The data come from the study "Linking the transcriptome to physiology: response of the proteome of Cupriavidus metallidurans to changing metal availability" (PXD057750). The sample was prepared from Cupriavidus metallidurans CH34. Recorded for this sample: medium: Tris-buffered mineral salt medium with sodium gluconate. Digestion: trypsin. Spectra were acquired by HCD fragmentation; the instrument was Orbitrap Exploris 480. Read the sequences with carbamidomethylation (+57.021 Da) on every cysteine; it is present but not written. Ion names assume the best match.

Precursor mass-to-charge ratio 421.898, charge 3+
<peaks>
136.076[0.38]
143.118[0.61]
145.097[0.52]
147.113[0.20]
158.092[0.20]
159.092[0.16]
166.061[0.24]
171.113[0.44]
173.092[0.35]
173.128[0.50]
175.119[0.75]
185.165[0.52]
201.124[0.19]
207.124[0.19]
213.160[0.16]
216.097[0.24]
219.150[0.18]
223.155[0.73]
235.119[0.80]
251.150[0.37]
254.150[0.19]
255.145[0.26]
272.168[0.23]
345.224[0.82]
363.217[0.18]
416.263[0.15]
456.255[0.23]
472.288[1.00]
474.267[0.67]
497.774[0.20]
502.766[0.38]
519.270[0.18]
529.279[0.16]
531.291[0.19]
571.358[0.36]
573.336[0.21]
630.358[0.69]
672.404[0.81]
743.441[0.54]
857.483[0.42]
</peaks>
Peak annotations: 345.22 -> y3, 175.12 -> y1, 474.27 -> y4, 145.10 -> a2, 857.48 -> y8, 173.09 -> b2, 456.26 -> y4-H2O, 573.34 -> y5, 497.77 -> y9 2+, 158.09 -> y1-NH3, 519.27 -> int(PHGIN)
Top candidate: ATPHGINVEGLR
Confidence: near certain, 99%
Explained intensity: 29%; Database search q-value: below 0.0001; Species: Cupriavidus metallidurans; Measured neutral mass: 1262.672 Da
Looks chimeric with: VATVSLPR (2+), giving 171.11 -> b2, 472.29 -> y4, 571.36 -> y5, 672.40 -> y6, 743.44 -> y7